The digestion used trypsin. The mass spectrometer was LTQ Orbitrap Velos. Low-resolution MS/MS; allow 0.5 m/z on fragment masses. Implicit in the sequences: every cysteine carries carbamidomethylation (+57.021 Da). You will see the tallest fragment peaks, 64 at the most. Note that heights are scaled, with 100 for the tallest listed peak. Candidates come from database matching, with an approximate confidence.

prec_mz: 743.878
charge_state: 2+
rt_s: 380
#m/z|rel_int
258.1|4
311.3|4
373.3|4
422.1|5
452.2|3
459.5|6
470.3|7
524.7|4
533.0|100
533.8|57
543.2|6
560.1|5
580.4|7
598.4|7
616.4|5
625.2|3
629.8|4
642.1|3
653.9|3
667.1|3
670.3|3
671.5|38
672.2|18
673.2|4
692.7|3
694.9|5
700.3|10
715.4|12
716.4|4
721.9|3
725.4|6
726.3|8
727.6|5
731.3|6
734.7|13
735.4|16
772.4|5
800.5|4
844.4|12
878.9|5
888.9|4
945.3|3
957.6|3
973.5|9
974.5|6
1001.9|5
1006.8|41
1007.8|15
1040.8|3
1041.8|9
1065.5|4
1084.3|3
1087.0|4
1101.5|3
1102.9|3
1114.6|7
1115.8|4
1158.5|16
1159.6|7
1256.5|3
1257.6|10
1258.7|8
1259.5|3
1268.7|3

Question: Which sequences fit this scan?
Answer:
  TKVGQEEPSSAPTR (high, 99%)

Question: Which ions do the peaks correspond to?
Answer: 373.3 (y3) | 715.4 (y7) | 844.4 (y8) | 973.5 (y9) | 1101.5 (y10) | 1158.5 (y11) | 1257.6 (y12) | 772.4 (b7) | 1114.6 (b11) | 258.1 (y2-H2O) | 311.3 (b3-H2O) | 625.2 (b6-H2O) | 734.7 (precursor-H2O++) | 716.4 (y7 13C) | 974.5 (y9 13C) | 1159.6 (y11 13C) | 1258.7 (y12 13C)

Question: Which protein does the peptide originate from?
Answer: Calcium-binding protein 4 (Cabp4, A6HYU1), residues 72 to 85.

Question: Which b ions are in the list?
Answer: b7 and b11.